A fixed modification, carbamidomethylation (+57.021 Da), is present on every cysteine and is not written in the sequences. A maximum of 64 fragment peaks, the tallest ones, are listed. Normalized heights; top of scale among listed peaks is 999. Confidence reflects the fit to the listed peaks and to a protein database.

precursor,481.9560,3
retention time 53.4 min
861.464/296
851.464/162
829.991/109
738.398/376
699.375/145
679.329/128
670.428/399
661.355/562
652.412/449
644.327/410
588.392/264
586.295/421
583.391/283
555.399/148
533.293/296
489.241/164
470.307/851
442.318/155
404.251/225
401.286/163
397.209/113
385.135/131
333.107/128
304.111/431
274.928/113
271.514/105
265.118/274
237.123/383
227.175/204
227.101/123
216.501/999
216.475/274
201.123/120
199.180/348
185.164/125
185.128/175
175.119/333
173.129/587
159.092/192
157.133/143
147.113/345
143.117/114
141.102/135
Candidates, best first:
1. RLTVLSLQESGLK (99%)
Modifications: none
Precursor mass error: +0.3 ppm
Share of listed intensity explained: 36%
Bond coverage: 7 of 12
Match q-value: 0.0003
Protein match: Filamin B (FLNB, E1BKX7)
Species: Bos taurus
Observed mass: 1442.846 Da
Explained peaks: 147.113 -> y1; 404.251 -> y4; 470.307 -> b4; 533.293 -> y5; 555.399 -> a5; 583.391 -> b5; 644.327 -> y6-NH3; 652.412 -> b6-H2O; 661.355 -> y6; 670.428 -> b6; 861.464 -> y8

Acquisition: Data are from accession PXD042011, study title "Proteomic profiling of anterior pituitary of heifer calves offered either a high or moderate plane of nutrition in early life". Sample species: Bos taurus. Conditions of this sample: material: anterior pituitary; time: 21 weeks of age. The peptides result from digestion with trypsin. Instrument: Q Exactive HF, HCD.